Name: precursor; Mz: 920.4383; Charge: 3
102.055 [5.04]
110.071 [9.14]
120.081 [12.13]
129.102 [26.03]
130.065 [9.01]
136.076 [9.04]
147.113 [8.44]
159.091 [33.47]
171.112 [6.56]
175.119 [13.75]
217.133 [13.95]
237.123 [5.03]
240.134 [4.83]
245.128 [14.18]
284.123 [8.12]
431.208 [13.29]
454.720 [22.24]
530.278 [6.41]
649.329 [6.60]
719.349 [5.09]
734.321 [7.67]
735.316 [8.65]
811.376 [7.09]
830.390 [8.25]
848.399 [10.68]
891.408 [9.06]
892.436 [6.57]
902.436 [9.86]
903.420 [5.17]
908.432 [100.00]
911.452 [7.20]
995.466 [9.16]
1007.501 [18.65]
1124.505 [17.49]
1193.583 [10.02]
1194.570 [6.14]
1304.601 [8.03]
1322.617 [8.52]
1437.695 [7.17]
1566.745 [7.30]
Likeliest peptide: TYMTHTIFEPTPFWVPNNGVHDR (confidence 90%)
Monoisotopic mass: 2758.2962 Da
Precursor error: -1.1 ppm
Intensity explained: 78%
Cleavages seen: 10 of 22
Source protein: Beta-galactosidase-1-like protein (GLB1L, Q6UWU2)
Organism: Homo sapiens
Measured neutral mass: 2758.293 Da
Order taken from the database: T1-T6, P10-T11, P12-F13, N17-D22
What each peak is:
102.055 imm(E)
110.071 imm(H)
120.081 imm(F)
136.076 imm(Y)
159.091 imm(W)
175.119 y1
217.133 internal-PF-CO
237.123 a2
245.128 internal-PF
431.208 internal-PFW
454.720 y8++
530.278 internal-PFWV
719.349 y12++
735.316 b6
811.376 y7
830.390 b7-H2O
848.399 b7
891.408 y8-NH3
908.432 y8
995.466 b8
1007.501 y9
1124.505 b9
1193.583 y10
1304.601 b11-H2O
1322.617 b11
1437.695 y12
1566.745 b13

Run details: The sample analysed here came from Homo sapiens. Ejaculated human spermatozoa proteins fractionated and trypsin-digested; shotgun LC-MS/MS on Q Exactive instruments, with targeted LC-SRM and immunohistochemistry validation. Experimental condition: material: ejaculated spermatozoa. The protease used was trypsin. Frag. method: HCD.